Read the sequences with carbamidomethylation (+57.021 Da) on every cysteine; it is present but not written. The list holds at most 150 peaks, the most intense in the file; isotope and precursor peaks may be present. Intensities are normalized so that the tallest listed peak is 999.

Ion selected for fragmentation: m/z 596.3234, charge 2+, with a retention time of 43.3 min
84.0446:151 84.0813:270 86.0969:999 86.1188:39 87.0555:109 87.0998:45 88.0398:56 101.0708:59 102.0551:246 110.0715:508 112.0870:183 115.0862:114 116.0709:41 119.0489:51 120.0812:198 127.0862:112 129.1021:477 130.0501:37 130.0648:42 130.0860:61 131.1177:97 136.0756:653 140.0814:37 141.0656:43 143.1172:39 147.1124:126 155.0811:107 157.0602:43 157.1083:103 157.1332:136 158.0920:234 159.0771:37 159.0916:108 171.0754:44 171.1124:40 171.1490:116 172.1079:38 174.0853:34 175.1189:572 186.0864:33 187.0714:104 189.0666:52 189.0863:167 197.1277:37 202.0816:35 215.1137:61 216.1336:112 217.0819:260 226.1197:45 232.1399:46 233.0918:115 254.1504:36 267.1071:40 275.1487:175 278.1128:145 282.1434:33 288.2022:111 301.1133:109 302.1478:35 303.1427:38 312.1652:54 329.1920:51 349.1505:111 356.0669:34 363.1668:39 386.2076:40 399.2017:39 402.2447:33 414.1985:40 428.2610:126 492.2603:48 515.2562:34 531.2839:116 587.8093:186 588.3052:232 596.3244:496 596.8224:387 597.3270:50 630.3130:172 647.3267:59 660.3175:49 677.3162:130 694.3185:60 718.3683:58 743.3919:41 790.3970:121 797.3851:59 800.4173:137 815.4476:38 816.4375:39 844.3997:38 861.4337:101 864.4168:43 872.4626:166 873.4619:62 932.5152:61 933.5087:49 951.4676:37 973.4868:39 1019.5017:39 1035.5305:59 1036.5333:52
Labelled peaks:
175.1189: y1
232.1399: y2
402.2447: y4
815.4476: y7
872.4626: y8
1035.5305: y9
677.3162: b5
790.3970: b6
861.4337: b7
157.1083: y1-H2O
158.0920: y1-NH3
215.1137: y2-NH3
303.1427: b2-NH3
844.3997: b7-NH3
587.8093: prec-NH3^2
596.3244: prec^2
86.0969: immonium L/I
87.0555: immonium N
112.0870: immonium R-NH3
136.0756: immonium Y
159.0916: immonium W
87.0998: immonium L/I 13C
596.8224: prec^2 13C
597.3270: prec^2 13C2
873.4619: y8 13C
1036.5333: y9 13C
Ranked matches:
- RYGWNLAVGR - very strong
Molecular formula: C54H82N18O13 | Theoretical neutral mass: 1190.6309 Da | Error: +1.2 ppm | Matched intensity: 42% | Cleavages seen: 8 of 9 | Protein: Zinc protease (SAMN04488557_2613, A0A1I7NLN6) | Position in protein: 401-410 | Observed mass: 1190.632 Da | Residues the ladder does not order: W4-N5

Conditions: Taxonomy: Hyphomicrobium sp. MC8b. Proteins were cut into peptides with trypsin. Acquired on Q Exactive HF.